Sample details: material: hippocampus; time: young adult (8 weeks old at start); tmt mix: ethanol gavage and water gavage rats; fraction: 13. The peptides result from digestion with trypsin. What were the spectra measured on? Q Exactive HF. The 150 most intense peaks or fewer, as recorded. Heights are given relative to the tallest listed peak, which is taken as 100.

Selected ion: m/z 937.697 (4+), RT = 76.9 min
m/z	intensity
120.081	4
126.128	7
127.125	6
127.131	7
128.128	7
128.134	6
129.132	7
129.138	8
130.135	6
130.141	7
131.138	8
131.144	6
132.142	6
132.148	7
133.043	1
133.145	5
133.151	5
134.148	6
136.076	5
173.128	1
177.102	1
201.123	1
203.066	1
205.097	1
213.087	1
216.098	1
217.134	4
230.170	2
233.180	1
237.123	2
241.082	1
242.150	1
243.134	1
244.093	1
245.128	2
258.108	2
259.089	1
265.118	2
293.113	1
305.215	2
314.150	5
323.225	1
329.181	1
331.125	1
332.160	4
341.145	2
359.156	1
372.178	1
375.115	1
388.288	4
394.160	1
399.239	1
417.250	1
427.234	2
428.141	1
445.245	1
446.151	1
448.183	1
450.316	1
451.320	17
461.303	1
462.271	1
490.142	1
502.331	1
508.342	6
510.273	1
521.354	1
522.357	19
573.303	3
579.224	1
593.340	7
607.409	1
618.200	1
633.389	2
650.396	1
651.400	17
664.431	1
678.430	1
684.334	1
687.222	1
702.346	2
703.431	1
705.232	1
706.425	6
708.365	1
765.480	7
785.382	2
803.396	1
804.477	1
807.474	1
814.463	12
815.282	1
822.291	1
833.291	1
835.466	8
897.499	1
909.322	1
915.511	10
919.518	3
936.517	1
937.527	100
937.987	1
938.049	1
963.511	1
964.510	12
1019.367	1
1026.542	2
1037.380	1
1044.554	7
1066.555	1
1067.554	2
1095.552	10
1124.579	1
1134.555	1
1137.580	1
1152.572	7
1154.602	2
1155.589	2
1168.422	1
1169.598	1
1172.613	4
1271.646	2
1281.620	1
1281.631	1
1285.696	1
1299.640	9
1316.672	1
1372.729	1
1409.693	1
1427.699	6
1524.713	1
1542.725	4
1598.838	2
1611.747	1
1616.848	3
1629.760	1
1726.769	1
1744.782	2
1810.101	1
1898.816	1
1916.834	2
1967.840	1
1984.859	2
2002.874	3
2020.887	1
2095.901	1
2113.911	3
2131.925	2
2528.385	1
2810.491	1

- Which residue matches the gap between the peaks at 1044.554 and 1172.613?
  Observed difference: 128.059. Matching residue: glutamine (Q). Residue mass: 128.059.

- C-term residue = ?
  Lysine, symbol K.

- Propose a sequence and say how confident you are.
  1. C[Carbamidomethyl]K[TMTpro]LEEMGFQDSDGDSQPFSLQETYEAK[TMTpro], 95%

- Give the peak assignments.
  y2+ (522.36); y1+ (451.32); y3+ (651.40); y4+ (814.46); b5+ (964.51); y5+ (915.51); b6+ (1095.55); b8+ (1299.64); reporter (129.14); b4+ (835.47); reporter (131.14); b2+ (593.34); reporter (128.13); reporter (132.15); reporter (127.13); reporter (126.13); b7+ (1152.57); reporter (129.13); reporter (130.14); y6+ (1044.55); reporter (128.13); reporter (127.13); reporter (131.14); reporter (132.14); reporter (130.14); b3+ (706.43); b9+ (1427.70); reporter (134.15); immonium Y (136.08); PFS-H2O internal (314.15); reporter (133.15); reporter (133.15); b10+ (1542.73); immonium F (120.08); y7+ (1172.61); PF-CO internal (217.13); PFS internal (332.16); y11+ (1616.85); PFSLQ internal (573.30); b16-H2O+ (2113.91); a8+ (1271.65); cleaved tag (305.22); b14+ (1916.83); PF internal (245.13); y11-H2O+ (1598.84); b16+ (2131.93); PFSLQE internal (702.35); y3-H2O+ (633.39); y6-H2O+ (1026.54); QE internal (258.11); TY-CO internal (237.12); b12+ (1744.78); y7-NH3+ (1155.59); y7-H2O+ (1154.60); TY internal (265.12); a6+ (1067.55); QET-H2O internal (341.15); y9+ (1372.73); b11+ (1629.76); b14-H2O+ (1898.82); YE internal (293.11); DSDG internal (375.12); b9-H2O+ (1409.69); immonium C(cam) (133.04); PFSL internal (445.25); SL-CO internal (173.13); b7-H2O+ (1134.56); LQ internal (242.15); QD internal (244.09); QET internal (359.16); y5-H2O+ (897.50); SQ internal (216.10); a5+ (936.52); LEE internal (372.18); y8+ (1285.70); b10-H2O+ (1524.71); LE internal (243.13); SL internal (201.12); b12-H2O+ (1726.77); K[TMTpro]LEE internal (804.48); SLQ internal (329.18); b8-H2O+ (1281.63); DS internal (203.07); a4+ (807.47); GF-CO internal (177.10); QDS internal (331.13); QDSD internal (446.15); a3+ (678.43); ETY internal (394.16); b11-H2O+ (1611.75); GFQD internal (448.18); GF internal (205.10); a7+ (1124.58)

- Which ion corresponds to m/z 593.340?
  At m/z 593.340: b2+, corresponding to the first 2 residues (CK), charge 1+.